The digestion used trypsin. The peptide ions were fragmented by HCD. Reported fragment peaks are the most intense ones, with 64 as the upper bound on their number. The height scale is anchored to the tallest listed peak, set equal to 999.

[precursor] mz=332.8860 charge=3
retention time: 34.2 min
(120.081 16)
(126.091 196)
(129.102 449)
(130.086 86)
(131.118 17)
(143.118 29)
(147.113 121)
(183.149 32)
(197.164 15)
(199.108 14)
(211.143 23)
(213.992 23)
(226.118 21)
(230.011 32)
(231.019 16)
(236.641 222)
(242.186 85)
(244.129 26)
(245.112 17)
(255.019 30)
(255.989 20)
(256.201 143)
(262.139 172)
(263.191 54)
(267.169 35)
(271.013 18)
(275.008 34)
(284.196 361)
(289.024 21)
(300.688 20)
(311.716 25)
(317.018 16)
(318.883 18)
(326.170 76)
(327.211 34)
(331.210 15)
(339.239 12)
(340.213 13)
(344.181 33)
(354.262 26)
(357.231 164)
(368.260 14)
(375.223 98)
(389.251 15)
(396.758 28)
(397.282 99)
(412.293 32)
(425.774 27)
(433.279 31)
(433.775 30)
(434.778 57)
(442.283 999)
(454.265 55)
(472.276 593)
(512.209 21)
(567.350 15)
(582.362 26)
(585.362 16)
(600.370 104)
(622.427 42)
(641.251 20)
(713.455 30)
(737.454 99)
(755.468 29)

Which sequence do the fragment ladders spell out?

The precursor ion at m/z 332.8860 carries charge 3+, so its neutral mass is 995.636 Da.

y series, reading in from the C-terminus, initial value water plus a proton (19.018):
y1 147.113: +128.095 = K
y2 262.139: +115.026 = D
y3 375.223: +113.084 = L/I
y4 472.276: +97.053 = P
y5 600.370: +128.094 = K
y6 713.455: +113.085 = L/I
Step from the last y ion to MH+: 283.19 = a gap that this step does not resolve

b series, read from the N-terminus, beginning at a proton (1.007):
b ion 284.196: +283.189 = a gap that this step does not resolve
b ion 397.282: +113.086 = L/I
b ion 622.427: +225.145 = a gap that fits K + P (order open)
Mass difference, last b ion to MH+ minus H2O: 356.21 = a gap that this step does not resolve

These singly charged ions give only part of the sequence: <gap 283.189>LKPLDK. Any L could be I.

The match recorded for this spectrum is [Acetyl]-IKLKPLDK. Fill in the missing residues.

Gap 283.189 -> [Acetyl]-IK (283.190)
Calculated mass 995.638 Da; observed 995.636 Da.

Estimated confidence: confident
Annotation:
129.102  y1-18
130.086  y1-17
147.113  y1
183.149  int(PL-28)
211.143  int(PL)
236.641  y4^2+
242.186  int(KL)
244.129  y2-18
245.112  y2-17
256.201  a2
262.139  y2
263.191  b4^2+
267.169  b2-17
284.196  b2
300.688  y5^2+
311.716  b5^2+
326.170  int(PLD)
327.211  precursor-17^3+
339.239  int(LKP)
357.231  y6^2+
368.260  b6^2+
375.223  y3
397.282  b3
425.774  b7^2+
454.265  y4-18
472.276  y4
582.362  y5-18
600.370  y5
622.427  b5
713.455  y6